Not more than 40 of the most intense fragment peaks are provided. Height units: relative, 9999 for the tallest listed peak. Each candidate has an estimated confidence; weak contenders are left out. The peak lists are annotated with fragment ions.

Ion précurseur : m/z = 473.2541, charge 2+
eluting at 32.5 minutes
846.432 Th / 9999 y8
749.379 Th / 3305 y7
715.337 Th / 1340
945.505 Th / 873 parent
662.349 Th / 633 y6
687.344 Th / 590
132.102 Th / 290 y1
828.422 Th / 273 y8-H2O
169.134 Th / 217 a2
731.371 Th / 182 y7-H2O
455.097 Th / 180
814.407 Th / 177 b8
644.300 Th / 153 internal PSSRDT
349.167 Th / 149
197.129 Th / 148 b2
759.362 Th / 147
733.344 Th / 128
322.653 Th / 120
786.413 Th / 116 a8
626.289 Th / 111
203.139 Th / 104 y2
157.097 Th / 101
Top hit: VPSSRDTAL
Conf.: 99%
Other possibilities: none in contention
Mods: none | Elemental formula: C39H68N12O15 | Calculated monoisotopic mass: 944.4927 Da | Share of listed intensity explained: 85% | Cleavages seen: 5 of 8

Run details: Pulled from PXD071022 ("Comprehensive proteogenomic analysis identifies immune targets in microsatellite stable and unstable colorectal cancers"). Taxonomy: Homo sapiens. Recorded for this sample: material: primary tumor tissue (rectum); clinical group: rectum adenocarcinoma; extract: HLA class I peptides (W6/32 immunoprecipitation). Peptides analyzed as is, no protease digest. Acquisition instrument: Orbitrap Ascend.